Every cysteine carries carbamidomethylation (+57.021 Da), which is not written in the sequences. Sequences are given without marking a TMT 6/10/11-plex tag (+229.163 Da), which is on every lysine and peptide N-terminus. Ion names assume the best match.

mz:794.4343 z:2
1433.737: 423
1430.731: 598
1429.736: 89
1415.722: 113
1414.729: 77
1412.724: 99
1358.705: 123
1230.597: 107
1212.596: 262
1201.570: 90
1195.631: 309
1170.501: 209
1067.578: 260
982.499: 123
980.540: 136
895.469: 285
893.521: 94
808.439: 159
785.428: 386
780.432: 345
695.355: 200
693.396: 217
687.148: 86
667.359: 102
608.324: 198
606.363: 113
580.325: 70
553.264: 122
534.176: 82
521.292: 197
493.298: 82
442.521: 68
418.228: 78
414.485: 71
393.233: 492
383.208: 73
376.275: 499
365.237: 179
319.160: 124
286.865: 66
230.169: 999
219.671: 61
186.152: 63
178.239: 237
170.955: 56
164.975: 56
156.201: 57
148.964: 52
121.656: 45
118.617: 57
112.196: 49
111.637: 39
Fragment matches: 376.275: y1, 606.363: y3, 693.396: y4, 780.432: y5, 893.521: y6, 980.540: y7, 1067.578: y8, 1195.631: y9, 393.233: b1, 521.292: b2, 608.324: b3, 695.355: b4, 808.439: b5, 895.469: b6, 982.499: b7, 1212.596: b9, 365.237: a1, 493.298: a2, 580.325: a3, 667.359: a4, 785.428: parent-18^2, 230.169: tag ion
Proposed peptide: YQSSLSSTEK
How sure: firm
PTMs: only the fixed ones
Molecular formula: C63[13C]8H116N14[15N]2O24
Theoretical neutral mass: 1586.8557 Da
Error: -1.1 ppm
Bonds covered: 8 of 9
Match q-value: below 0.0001
Protein match: Aminopeptidase (ERAP1, A0ABI7WVQ6)
Residues: 825-834
Taxon: Felis catus
Neutral mass: 1586.854 Da

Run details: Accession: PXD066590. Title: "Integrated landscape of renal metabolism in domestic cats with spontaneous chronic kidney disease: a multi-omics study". Sampled organism(s): Felis catus. Tissue bead-beaten in RIPA, spiked with beta-lactoglobulin, reduced, alkylated, acetone precipitated, trypsin/Lys-C digested, TMT 6-plex labelled, pooled, RP and SCX cleaned; nanoLC-MS/MS on Orbitrap Fusion Lumos, three injections per TMT set. Recorded for this sample: material: kidney cortex. Proteolytic enzyme: trypsin. The instrument used was Orbitrap Fusion Lumos.